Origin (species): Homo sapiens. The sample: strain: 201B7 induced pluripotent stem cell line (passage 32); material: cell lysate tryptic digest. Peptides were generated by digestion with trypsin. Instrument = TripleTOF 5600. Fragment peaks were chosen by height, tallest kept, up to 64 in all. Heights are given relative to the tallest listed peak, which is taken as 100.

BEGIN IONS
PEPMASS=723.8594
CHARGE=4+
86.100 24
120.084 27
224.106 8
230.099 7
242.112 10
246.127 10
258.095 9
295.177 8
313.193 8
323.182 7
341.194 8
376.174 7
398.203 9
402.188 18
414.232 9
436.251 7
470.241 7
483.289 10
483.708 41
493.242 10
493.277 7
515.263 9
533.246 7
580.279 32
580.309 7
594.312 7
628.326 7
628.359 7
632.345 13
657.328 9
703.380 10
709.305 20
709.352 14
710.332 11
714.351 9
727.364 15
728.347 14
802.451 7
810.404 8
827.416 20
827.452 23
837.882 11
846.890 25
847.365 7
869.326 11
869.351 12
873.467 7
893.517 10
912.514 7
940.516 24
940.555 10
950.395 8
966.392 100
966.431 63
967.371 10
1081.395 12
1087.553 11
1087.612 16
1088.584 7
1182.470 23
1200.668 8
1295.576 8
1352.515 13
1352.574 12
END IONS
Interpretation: C(+57.02)LQILAAGLFLPGSVGITDPC(+57.02)ESGNFR (almost certain)
Theoretical neutral mass: 2891.4310 Da
Backbone bonds with an ion: 14 of 26
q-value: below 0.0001
Neutral mass: 2891.408 Da
Order not shown by the fragments: C1-Q3, A6-G8, P12-V15, T18-D19, C21-E22, G24-R27
Matched peaks:
int. PGS 242.112
a2 246.127
int. PGSVG 398.203
b3 402.188
y8^2 483.708
y4 493.242
b4 515.263
y5 580.279
b5 628.359
b8-NH3 810.404
b8 827.452
y16-H2O^2 837.882
y16^2 846.890
y7 869.351
b9 940.516
y8 966.392
b10 1087.612
y10 1182.470
b11 1200.668
y11 1295.576
y12 1352.574